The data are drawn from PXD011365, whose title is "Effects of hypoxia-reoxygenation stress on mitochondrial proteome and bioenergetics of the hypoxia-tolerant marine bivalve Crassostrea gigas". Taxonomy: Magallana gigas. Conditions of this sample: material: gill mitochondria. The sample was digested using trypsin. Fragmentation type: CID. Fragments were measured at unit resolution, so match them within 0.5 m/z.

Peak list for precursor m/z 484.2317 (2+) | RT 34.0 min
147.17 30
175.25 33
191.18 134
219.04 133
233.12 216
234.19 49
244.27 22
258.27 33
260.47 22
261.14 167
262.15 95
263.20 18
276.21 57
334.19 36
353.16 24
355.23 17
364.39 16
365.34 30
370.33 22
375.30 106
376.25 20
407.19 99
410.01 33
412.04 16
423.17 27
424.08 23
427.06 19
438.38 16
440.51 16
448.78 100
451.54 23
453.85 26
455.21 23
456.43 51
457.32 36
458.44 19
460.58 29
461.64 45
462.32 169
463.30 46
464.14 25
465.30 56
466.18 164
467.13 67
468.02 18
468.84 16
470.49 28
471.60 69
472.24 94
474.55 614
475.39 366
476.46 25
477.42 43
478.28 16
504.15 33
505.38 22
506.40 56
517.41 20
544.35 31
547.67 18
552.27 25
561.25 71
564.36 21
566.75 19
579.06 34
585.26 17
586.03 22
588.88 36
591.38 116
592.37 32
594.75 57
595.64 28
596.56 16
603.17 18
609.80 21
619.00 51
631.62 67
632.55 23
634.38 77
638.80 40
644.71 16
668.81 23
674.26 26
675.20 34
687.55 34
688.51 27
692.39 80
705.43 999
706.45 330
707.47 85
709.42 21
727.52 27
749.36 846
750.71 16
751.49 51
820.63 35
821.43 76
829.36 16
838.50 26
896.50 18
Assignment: AFDQVMEK
Probability correct: 0.99
Theoretical neutral mass: 966.4481 Da; Explained intensity: 28%; Bonds covered: 7 of 7; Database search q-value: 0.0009
Ion assignments: 147.17: y(1) | 191.18: a(2) | 219.04: b(2) | 276.21: y(2) | 334.19: b(3) | 375.30: y(6)++ | 407.19: y(3) | 448.78: y(7)++ | 462.32: b(4) | 463.30: b(4) M+1 | 544.35: b(5)-NH3 | 561.25: b(5) | 634.38: y(5) | 674.26: b(6)-H2O | 692.39: b(6) | 749.36: y(6) | 821.43: b(7)